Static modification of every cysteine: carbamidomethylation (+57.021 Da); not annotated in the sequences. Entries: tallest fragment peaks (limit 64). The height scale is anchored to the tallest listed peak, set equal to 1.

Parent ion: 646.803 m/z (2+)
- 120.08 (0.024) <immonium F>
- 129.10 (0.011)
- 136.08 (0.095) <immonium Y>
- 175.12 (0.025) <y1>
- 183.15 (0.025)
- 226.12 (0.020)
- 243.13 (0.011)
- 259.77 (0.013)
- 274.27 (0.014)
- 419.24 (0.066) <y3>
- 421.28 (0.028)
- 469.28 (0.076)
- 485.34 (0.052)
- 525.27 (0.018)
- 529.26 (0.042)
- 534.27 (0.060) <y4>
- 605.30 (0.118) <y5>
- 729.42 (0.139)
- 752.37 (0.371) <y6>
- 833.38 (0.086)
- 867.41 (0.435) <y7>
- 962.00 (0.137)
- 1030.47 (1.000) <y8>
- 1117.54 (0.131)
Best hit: VYYDFADMLR
Certainty: confident, 99%
Modified residues: none
Theoretical neutral mass: 1291.5907 Da
Matched intensity: 73%
Bonds covered: 7 of 9
Order taken from the database: V1-Y2, M8-L9

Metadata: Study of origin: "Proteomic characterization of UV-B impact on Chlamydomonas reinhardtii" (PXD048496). Taxonomy: Chlamydomonas reinhardtii. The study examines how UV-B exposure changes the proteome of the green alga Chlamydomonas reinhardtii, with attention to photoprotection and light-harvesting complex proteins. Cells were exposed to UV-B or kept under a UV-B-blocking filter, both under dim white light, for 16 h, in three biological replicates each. Sample details: material: cells, membrane-enriched pellet; treatment: UV-B; time: 16 h; medium: High Salt Medium. Proteins were subjected to digestion with trypsin. Instrument: Q Exactive HF.